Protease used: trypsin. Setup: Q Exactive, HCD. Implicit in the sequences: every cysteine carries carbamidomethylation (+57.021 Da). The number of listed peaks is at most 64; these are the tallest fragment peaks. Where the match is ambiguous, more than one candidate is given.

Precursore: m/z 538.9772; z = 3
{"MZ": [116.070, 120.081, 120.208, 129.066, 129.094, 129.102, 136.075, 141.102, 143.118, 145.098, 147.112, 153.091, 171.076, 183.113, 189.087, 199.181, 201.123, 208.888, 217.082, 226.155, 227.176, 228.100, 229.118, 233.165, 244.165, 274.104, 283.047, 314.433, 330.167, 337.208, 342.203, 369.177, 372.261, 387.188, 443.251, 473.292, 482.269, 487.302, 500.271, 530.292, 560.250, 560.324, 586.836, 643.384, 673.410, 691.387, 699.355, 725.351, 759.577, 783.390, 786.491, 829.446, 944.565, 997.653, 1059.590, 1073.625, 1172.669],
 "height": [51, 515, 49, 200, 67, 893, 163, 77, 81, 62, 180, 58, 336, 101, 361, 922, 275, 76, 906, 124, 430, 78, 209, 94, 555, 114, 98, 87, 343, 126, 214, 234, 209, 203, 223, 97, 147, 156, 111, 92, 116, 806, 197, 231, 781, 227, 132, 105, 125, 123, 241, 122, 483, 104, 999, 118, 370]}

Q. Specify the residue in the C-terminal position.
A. The residue is lysine (K).

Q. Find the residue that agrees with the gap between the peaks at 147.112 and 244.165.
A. The step is 97.053; proline (P) has residue mass 97.053 and matches it.

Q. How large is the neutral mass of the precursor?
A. 1613.910 Da, i.e. (m/z − 1.00728) × 3.

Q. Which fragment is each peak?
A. 147.112 (y1 +K) | 244.165 (y2 +P) | 372.261 (y3 +K) | 560.324 (y5 +GM) | 673.410 (y6 +L) | 337.208 (y6(2+)) | 786.491 (y7 +L) | 944.565 (y9 +GT) | 1059.590 (y10 +N(+0.98)) | 530.292 (y10(2+)) | 1172.669 (y11 +I) | 586.836 (y11(2+)) | 643.384 (y12(2+) +L) | 217.082 (b2 +TD) | 330.167 (b3 +I) | 443.251 (b4 +L) | 129.102 (y1-H2O) | 226.155 (y2-H2O) | 189.087 (a2) | 199.181 (int. IL-CO) | 201.123 (int. DI-CO) | 227.176 (int. IL) | 229.118 (int. DI) | 274.104 (int. N(+0.98)GT) | 342.203 (int. DIL) | 387.188 (int. IN(+0.98)GT)

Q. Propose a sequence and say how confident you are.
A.
#1 TDILIN(+0.98)GTLLGMKPK (firm, 99%)

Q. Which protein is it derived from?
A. Shikimate dehydrogenase (NADP(+)) (aroE, B0ME96, Anaerostipes caccae), residues 200 to 214.

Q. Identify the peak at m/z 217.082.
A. m/z 217.082 is assigned as b2, that is, the first 2 residues (TD), charge 1+.

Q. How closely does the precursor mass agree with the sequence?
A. Referenced to the computed m/z of 538.9760, the error is +2.2 ppm.

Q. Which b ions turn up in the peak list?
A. b2, b3 and b4.